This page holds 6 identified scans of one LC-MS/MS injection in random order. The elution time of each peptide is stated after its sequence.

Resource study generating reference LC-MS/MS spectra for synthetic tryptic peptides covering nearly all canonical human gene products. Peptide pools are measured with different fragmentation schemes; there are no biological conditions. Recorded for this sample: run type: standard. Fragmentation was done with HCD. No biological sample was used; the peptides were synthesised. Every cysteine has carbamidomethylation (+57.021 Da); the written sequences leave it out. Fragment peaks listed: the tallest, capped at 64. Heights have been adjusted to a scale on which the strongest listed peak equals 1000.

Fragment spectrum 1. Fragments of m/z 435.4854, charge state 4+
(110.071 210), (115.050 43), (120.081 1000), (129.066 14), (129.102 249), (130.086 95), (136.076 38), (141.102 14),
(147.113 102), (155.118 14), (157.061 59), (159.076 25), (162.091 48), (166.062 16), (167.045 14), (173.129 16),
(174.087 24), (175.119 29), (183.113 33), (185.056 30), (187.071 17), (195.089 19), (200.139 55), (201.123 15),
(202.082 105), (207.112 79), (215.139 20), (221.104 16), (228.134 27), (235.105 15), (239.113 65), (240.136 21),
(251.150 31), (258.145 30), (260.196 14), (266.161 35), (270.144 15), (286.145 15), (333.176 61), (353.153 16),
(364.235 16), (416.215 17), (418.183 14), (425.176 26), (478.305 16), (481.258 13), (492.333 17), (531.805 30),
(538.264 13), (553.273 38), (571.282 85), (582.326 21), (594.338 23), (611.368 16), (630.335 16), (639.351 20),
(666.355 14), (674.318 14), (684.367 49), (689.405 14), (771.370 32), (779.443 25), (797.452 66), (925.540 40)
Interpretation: FSNLNTHKIIHTGEK
Posterior probability: 0.99
Fragment assignments:
mz,ion
147.113,y1
333.176,y3
571.282,y5
286.145,y5++
684.367,y6
797.452,y7
925.540,y8
531.805,y9++
582.326,y10++
639.351,y11++
235.105,b2
129.102,y1-H2O
130.086,y1-NH3
258.145,y2-H2O
416.215,y4-H2O
553.273,y5-H2O
666.355,y6-H2O
779.443,y7-H2O
207.112,a2
159.076,int(TG)
174.087,int(SN-CO)
187.071,int(GE)
200.139,int(NL-CO)
202.082,int(SN)
221.104,int(TH-H2O)
228.134,int(NL)
239.113,int(TH)
251.150,int(IH)
266.161,int(HK)
364.235,int(IIH)
425.176,int(HTGE)
110.071,immonium H
120.081,immonium F
RT (min): 20.3

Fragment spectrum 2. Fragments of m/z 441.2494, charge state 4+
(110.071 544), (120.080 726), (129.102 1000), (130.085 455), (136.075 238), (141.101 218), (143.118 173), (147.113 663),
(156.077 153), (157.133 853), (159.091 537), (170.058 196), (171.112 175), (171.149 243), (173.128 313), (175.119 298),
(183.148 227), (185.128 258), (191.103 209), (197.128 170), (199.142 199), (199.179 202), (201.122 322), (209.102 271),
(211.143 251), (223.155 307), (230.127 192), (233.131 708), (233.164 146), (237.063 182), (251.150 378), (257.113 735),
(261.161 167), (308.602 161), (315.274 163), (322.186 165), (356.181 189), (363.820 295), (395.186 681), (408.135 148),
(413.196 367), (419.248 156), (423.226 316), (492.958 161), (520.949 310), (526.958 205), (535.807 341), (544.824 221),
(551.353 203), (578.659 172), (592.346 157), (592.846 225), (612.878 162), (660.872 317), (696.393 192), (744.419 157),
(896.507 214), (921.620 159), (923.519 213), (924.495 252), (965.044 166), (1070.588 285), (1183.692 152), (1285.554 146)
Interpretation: ALWAHLFSSLRGYLK
Posterior probability: 0.99
Fragment assignments:
mz,ion
147.113,y1
923.519,y8
1070.588,y9
535.807,y9++
1183.692,y10
592.346,y10++
660.872,y11++
696.393,y12++
185.128,b2
129.102,y1-H2O
130.085,y1-NH3
157.133,a2
322.186,int(AHL)
395.186,int(WAH)
110.071,immonium H
120.080,immonium F
136.075,immonium Y
159.091,immonium W
592.846,y10++ isotope
RT (min): 52.8

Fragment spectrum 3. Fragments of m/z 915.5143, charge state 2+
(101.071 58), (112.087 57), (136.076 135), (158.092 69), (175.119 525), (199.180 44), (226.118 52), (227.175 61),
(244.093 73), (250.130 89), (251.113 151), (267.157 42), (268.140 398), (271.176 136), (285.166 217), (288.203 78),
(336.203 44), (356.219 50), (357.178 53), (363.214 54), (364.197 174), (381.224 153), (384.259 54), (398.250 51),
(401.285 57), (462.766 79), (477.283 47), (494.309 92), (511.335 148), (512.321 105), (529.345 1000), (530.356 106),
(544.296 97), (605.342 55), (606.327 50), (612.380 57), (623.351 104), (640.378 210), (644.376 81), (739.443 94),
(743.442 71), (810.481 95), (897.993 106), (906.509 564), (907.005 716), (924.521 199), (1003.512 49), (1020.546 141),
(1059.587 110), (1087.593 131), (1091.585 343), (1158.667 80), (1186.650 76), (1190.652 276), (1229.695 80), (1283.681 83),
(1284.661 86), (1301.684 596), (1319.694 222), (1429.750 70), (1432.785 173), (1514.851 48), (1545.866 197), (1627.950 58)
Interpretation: QRLLEVANYVDQLLR
Posterior probability: 0.99
Fragment assignments:
mz,ion
175.119,y1
288.203,y2
401.285,y3
529.345,y4
644.376,y5
743.442,y6
906.509,y7
1020.546,y8
1091.585,y9
1190.652,y10
1319.694,y11
1432.785,y12
1545.866,y13
285.166,b2
398.250,b3
511.335,b4
640.378,b5
739.443,b6
810.481,b7
924.521,b8
462.766,b8++
1087.593,b9
544.296,b9++
1186.650,b10
1301.684,b11
1429.750,b12
158.092,y1-NH3
271.176,y2-NH3
384.259,y3-NH3
512.321,y4-NH3
1003.512,y8-NH3
267.157,b2-H2O
268.140,b2-NH3
381.224,b3-NH3
494.309,b4-NH3
623.351,b5-NH3
1283.681,b11-H2O
1284.661,b11-NH3
101.071,a1
612.380,a5
1059.587,a9
1158.667,a10
907.005,precursor-NH3++
199.180,int(LL-CO)
227.175,int(LL)
244.093,int(DQ)
356.219,int(LLE)
357.178,int(DQL)
112.087,immonium R-NH3
136.076,immonium Y
RT (min): 54.0

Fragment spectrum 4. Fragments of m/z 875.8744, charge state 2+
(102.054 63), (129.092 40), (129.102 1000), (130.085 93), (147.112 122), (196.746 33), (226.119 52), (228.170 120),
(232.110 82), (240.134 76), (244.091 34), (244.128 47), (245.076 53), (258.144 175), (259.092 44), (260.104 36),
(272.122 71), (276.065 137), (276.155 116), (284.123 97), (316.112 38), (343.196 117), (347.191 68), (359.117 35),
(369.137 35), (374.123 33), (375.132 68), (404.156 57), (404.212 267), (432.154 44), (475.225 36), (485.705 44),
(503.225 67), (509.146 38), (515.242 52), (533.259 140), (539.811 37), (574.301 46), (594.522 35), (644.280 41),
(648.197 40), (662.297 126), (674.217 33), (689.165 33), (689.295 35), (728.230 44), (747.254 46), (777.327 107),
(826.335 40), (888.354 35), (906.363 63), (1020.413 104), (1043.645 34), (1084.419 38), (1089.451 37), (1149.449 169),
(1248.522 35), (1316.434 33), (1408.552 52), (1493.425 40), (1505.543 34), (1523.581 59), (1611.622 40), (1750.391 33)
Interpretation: VKDCVENEDEEGAEK
Posterior probability: 0.99
Fragment assignments:
mz,ion
147.112,y1
276.155,y2
347.191,y3
404.212,y4
533.259,y5
662.297,y6
777.327,y7
906.363,y8
1020.413,y9
1149.449,y10
1248.522,y11
1408.552,y12
1523.581,y13
826.335,y14++
228.170,b2
343.196,b3
503.225,b4
1089.451,b9
129.102,y1-H2O
130.085,y1-NH3
258.144,y2-H2O
515.242,y5-H2O
644.280,y6-H2O
888.354,y8-H2O
1505.543,y13-H2O
232.110,int(CV-CO)
244.091,int(EN)
244.128,int(KD)
245.076,int(ED)
259.092,int(EE)
260.104,int(CV)
276.065,int(DC)
316.112,int(EEG)
359.117,int(NED)
375.132,int(DCV)
404.156,int(KDC)
102.054,immonium E
RT (min): 14.0

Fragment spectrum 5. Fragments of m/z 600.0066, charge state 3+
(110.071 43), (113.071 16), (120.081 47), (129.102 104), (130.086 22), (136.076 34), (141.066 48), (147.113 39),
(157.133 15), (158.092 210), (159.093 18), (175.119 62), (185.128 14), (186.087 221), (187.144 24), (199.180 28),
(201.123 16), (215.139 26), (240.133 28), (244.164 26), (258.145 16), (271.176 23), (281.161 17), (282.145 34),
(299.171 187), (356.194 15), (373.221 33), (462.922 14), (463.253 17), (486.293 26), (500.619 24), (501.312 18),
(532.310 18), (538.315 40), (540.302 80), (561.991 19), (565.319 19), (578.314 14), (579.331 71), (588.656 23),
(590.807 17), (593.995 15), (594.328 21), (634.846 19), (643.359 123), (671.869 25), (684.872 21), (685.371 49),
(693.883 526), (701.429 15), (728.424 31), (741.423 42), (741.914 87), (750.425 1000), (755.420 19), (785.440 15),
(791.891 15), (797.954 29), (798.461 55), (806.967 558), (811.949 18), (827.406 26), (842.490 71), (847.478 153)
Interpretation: NAILTQWNRTVKPTR
Posterior probability: 0.99
Fragment assignments:
mz,ion
175.119,y1
373.221,y3
501.312,y4
701.429,y6
486.293,y8++
579.331,y9++
643.359,y10++
693.883,y11++
750.425,y12++
500.619,y12+++
806.967,y13++
538.315,y13+++
842.490,y14++
561.991,y14+++
186.087,b2
299.171,b3
356.194,y3-NH3
634.846,y10-NH3++
684.872,y11-H2O++
685.371,y11-NH3++
741.423,y12-H2O++
741.914,y12-NH3++
797.954,y13-H2O++
798.461,y13-NH3++
281.161,b3-H2O
282.145,b3-NH3
158.092,a2
271.176,a3
594.328,precursor-NH3+++
157.133,int(AI-CO)
185.128,int(AI)
187.144,int(LT-CO)
201.123,int(TV)
215.139,int(LT)
159.093,immonium W
RT (min): 30.6

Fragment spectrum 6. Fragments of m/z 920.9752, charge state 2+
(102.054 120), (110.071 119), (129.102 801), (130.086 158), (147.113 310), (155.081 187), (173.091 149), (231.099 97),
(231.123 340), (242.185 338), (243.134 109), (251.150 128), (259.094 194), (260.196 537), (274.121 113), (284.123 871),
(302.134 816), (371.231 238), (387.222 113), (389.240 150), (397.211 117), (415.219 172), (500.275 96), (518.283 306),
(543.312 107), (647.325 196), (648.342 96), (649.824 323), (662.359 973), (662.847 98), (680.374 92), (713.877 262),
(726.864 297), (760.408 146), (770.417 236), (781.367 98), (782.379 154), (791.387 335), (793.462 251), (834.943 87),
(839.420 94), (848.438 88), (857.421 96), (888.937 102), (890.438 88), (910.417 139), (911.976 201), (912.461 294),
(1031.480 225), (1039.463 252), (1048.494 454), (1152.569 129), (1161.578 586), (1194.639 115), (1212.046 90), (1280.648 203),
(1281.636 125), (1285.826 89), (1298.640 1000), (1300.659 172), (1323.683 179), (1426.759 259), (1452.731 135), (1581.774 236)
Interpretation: ATELKHLQCLEEELK
Posterior probability: 0.99
Fragment assignments:
mz,ion
147.113,y1
260.196,y2
389.240,y3
518.283,y4
647.325,y5
760.408,y6
1048.494,y8
1161.578,y9
1298.640,y10
649.824,y10++
1426.759,y11
713.877,y11++
770.417,y12++
834.943,y13++
173.091,b2
302.134,b3
415.219,b4
543.312,b5
680.374,b6
793.462,b7
1194.639,b10
1323.683,b11
1452.731,b12
726.864,b12++
1581.774,b13
791.387,b13++
129.102,y1-H2O
130.086,y1-NH3
242.185,y2-H2O
371.231,y3-H2O
500.275,y4-H2O
1031.480,y8-NH3
1280.648,y10-H2O
1281.636,y10-NH3
155.081,b2-H2O
284.123,b3-H2O
397.211,b4-H2O
662.359,b6-H2O
782.379,b13-H2O++
839.420,b14-NH3++
387.222,a4
911.976,precursor-H2O++
912.461,precursor-NH3++
231.099,int(TE)
243.134,int(EL)
251.150,int(HL)
259.094,int(EE)
274.121,int(CL)
102.054,immonium E
110.071,immonium H
RT (min): 35.6